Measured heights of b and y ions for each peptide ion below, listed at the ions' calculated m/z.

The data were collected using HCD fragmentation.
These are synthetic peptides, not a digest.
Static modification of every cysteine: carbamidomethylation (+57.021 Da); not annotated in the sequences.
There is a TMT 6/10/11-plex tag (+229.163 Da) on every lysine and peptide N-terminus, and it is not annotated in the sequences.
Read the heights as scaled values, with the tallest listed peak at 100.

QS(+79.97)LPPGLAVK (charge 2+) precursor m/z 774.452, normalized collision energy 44
358.229	88	b1
376.276	100	y1
407.273	5	y6^2
455.800	8	y7^2
475.344	45	y2
512.342	84	y8^2
525.227	3	b2
546.381	37	y3
659.465	9	y4
716.487	17	y5
813.540	41	y6
910.592	42	y7

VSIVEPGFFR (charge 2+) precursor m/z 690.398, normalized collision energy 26
175.119	15	y1
322.187	2	y2
329.239	36	b1
416.271	11	b2
529.355	13	b3
623.330	90	y5
628.423	15	b4
752.373	6	y6
757.466	100	b5
851.441	12	y7
911.540	5	b7
964.525	5	y8
1051.557	33	y9
1058.608	8	b8
1205.677	7	b9

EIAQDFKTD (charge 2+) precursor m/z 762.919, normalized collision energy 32
359.213	80	b1
472.297	46	b2
543.334	25	b3
592.350	15	y3
645.877	57	b7^2
671.393	24	b4
696.400	54	b8^2
739.419	86	y4
786.419	100	b5
854.446	22	y5
933.488	12	b6
982.504	27	y6
1053.541	66	y7
1166.625	41	y8

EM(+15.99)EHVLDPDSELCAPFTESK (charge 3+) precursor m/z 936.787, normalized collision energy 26
376.276	4	y1
386.678	4	b4^2
436.213	5	b5^2
463.308	7	y2
469.263	14	y6^2
492.755	4	b6^2
504.782	5	y7^2
550.268	15	b7^2
584.797	1	y8^2
592.350	5	y3
656.308	5	b9^2
693.398	7	y4
699.824	3	b10^2
764.345	21	b11^2
772.350	2	b4
806.890	3	y12^2
820.887	23	b12^2
840.466	3	y5
855.416	17	y13^2
871.418	4	b5
900.903	19	b13^2
912.930	1	y14^2
937.519	100	y6
984.502	4	b6
1008.556	12	y7
1058.482	1	b16^2
1099.529	13	b7
1168.587	10	y8
1281.671	2	y9

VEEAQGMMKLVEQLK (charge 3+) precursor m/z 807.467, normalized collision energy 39
329.239	68	b1
376.276	100	y1
458.281	54	b2
489.360	41	y2
587.324	51	b3
617.418	43	y3
723.960	13	y8^2
731.894	68	b9^2
746.461	58	y4
786.419	26	b5
788.436	57	b10^2
817.991	21	y10^2
837.970	29	b11^2
843.441	20	b6
845.529	35	y5
882.020	10	y11^2
902.491	25	b12^2
917.538	16	y12^2
958.613	20	y6
966.520	22	b13^2
974.481	14	b7
982.060	11	y13^2
1023.062	8	b14^2
1046.581	20	y14^2
1105.522	7	b8
1315.871	3	y7

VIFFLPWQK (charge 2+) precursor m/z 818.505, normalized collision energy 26
329.239	37	b1
376.276	13	y1
394.237	1	y4^2
442.323	32	b2
504.334	7	y2
589.391	22	b3
690.414	4	y3
736.460	34	b4
787.466	100	y4
849.544	71	b5
900.550	21	y5
946.596	1	b6
1047.619	16	y6
1194.687	24	y7
1260.734	4	b8
1307.771	23	y8

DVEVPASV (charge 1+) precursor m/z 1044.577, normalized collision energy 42
205.118	3	y2
345.197	100	b1
373.208	2	y4
444.266	52	b2
573.308	93	b3
672.377	5	b4

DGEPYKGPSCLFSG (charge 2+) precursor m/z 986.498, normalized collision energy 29
163.071	1	y2
310.140	2	y3
345.197	42	b1
402.219	7	b2
531.261	74	b3
583.254	1	y5
603.332	14	b7^2
628.314	4	b4
651.858	5	b8^2
695.374	13	b9^2
721.371	8	y11^2
767.339	4	y7
775.390	61	b10^2
791.377	11	b5
824.361	11	y8
831.932	87	b11^2
905.466	100	b12^2
948.982	46	b13^2
1148.635	15	b6
1181.619	11	y9
1205.657	6	b7
1344.682	2	y10
1441.735	26	y11
1570.777	2	y12
1627.799	10	y13

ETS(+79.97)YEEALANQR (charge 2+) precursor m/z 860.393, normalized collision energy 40
175.119	70	y1
303.178	14	y2
359.213	83	b1
417.220	9	y3
460.260	22	b2
488.258	22	y4
601.342	16	y5
672.379	100	y6
801.421	33	y7
930.464	14	y8
1048.407	6	b6
1093.527	17	y9

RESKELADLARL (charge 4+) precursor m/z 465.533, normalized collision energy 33
258.161	4	b2^2
359.240	17	y3
363.554	39	b5^3
401.248	9	b6^3
424.927	9	b7^3
463.270	100	b8^3
472.324	26	y4
500.964	17	b9^3
524.643	17	b10^3
587.351	22	y5
658.388	17	y6
672.906	4	y10^2
771.472	9	y7

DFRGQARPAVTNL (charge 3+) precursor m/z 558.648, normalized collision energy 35
132.102	6	y1
246.145	6	y2
324.687	9	b3^2
345.197	77	b1
347.193	3	y3
353.198	2	b4^2
417.227	3	b5^2
452.746	1	b6^2
492.266	3	b2
530.796	6	b7^2
614.351	3	y6
614.841	2	b9^2
648.367	3	b3
664.375	3	b10^2
665.373	100	y12^2
714.899	7	b11^2
771.921	9	b12^2
841.489	2	y8
1026.569	8	y10

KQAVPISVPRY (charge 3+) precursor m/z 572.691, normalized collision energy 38
182.081	2	y1
294.218	10	b1^2
358.247	29	b2^2
393.766	100	b3^2
416.240	3	y7^2
435.235	9	y3
443.300	66	b4^2
491.826	4	b5^2
548.368	11	b6^2
587.428	3	b1
591.884	17	b7^2
621.336	16	y5
641.418	4	b8^2
715.487	3	b2
734.420	6	y6
786.524	7	b3
831.472	51	y7
885.592	6	b4
930.541	4	y8
1001.578	3	y9
1129.636	4	y10

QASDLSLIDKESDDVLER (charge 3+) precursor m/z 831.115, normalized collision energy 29
175.119	3	y1
358.229	1	b1
516.314	3	y4
631.325	5	b4
660.354	3	y9^2
831.441	100	b6
931.009	2	y14^2
988.523	2	y15^2
1159.112	1	b17^2
1172.636	2	b9